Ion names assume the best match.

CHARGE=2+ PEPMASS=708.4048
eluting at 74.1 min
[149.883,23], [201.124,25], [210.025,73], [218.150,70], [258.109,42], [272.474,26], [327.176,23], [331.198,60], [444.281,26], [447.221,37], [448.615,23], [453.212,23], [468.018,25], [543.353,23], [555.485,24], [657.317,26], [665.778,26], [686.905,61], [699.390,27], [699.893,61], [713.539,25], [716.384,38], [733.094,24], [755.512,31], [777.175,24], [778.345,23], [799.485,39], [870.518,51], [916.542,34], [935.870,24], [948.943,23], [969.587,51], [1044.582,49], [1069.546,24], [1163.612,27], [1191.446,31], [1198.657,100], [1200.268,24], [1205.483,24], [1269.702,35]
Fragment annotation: no assignments
Interpretation: no confident match
Neutral mass: 1414.795 Da

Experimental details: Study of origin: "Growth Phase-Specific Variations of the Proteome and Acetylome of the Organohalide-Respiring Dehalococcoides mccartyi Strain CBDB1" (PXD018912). The sample derives from Dehalococcoides mccartyi CBDB1. Sample details: strain: CBDB1; material: cells; medium: carbonate-buffered synthetic medium with acetate, hydrogen and 1,2,3-trichlorobenzene. The digesting enzyme was trypsin.